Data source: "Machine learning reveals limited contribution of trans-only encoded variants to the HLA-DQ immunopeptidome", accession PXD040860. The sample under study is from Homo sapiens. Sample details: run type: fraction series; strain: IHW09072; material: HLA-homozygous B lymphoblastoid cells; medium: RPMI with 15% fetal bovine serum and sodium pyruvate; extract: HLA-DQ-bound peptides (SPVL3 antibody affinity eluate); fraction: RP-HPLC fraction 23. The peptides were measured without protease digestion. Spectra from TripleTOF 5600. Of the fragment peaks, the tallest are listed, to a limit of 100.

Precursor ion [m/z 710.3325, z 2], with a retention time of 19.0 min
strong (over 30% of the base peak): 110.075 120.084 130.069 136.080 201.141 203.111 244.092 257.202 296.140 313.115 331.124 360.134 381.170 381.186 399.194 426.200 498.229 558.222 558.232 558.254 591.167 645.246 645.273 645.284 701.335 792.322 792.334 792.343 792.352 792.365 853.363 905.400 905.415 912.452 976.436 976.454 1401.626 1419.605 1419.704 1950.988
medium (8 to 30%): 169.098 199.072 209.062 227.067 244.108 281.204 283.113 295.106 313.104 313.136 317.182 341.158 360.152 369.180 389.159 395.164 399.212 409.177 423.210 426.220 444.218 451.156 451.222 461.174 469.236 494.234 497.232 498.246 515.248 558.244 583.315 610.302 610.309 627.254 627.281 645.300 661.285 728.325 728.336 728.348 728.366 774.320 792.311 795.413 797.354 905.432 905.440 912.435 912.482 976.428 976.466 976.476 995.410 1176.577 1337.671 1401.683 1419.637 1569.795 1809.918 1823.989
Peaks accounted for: 227.07: b_2-NH3; 244.09: b_2; 313.12: b_3-H2O; 331.12: b_3; 360.13: y_3; 426.20: b_4-H2O; 461.17: y_4; 494.23: y_5-CH4SO; 497.23: b_5-H2O; 515.25: b_5; 558.23: y_5; 610.31: b_6-H2O; 627.25: y_6-H2O; 645.27: y_6; 701.34: precursor-H2O++; 728.34: y_7-CH4SO; 774.32: y_7-H2O; 792.33: y_7; 905.42: y_8; 912.45: y_9-CH4SO; 976.45: y_9; 1176.58: y_11
Candidate: QDSIAIFSPTHGM(ox)
Est. probability: 0.95
Also possible: none
Modified residues: oxidation on M13; Explained intensity: 28%; Bonds covered: 9 of 12; Protein match: CD226 antigen (CD226, Q15762); Organism: Homo sapiens; Residues whose order the peaks leave open: Q1-D2, H11-M13